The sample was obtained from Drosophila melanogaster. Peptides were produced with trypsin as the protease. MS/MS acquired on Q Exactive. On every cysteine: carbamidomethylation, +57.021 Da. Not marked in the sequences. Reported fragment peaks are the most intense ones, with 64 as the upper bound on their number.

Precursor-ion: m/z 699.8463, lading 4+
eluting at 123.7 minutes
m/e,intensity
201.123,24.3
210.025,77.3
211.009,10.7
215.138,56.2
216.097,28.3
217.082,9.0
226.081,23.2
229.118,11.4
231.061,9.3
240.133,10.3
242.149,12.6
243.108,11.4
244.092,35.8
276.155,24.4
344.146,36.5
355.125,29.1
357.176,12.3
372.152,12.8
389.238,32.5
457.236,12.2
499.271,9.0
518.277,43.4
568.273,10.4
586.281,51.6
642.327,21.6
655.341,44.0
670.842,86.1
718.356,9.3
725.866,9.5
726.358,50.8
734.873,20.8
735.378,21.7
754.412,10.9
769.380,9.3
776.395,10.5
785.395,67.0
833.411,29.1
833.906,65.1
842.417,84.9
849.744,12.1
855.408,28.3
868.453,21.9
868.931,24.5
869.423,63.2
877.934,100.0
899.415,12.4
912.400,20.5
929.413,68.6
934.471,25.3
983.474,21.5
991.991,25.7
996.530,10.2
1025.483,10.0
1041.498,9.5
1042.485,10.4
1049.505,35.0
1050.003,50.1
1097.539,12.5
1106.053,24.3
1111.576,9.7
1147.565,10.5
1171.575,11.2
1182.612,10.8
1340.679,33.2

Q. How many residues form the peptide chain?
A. The peptide is 25 residues long.

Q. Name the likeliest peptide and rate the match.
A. TLQNELDDLANTQGTADKNVHELEK (prob. 99%)

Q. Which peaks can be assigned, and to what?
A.
276.16  y2
389.24  y3
518.28  y4
655.34  y5
754.41  y6
868.45  y7
996.53  y8
1111.58  y9
1182.61  y10
642.33  y11^2
1340.68  y12
670.84  y12^2
734.87  y13^2
785.40  y14^2
842.42  y15^2
877.93  y16^2
934.47  y17^2
991.99  y18^2
1049.51  y19^2
1106.05  y20^2
215.14  b2
457.24  b4
586.28  b5
929.41  b8
725.87  y13-H2O^2
726.36  y13-NH3^2
776.40  y14-H2O^2
833.41  y15-H2O^2
833.91  y15-NH3^2
868.93  y16-H2O^2
869.42  y16-NH3^2
983.47  y18-NH3^2
1097.54  y20-NH3^2
568.27  b5-H2O
912.40  b8-NH3
1025.48  b9-NH3
201.12  internal LD-CO
216.10  internal NT
226.08  internal NE-H2O
229.12  internal LD
231.06  internal DD
242.15  internal LQ
243.11  internal QN
244.09  internal NE
344.15  internal LDD
357.18  internal NEL
372.15  internal QNE
735.38  y13^2+i
1050.00  y19^2+i

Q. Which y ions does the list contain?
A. y2, y3, y4, y5, y6, y7, y8, y9, y10, y11, y12, y13, y14, y15, y16, y17, y18, y19 and y20.

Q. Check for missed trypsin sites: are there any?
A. Yes: after K18 (1 in all).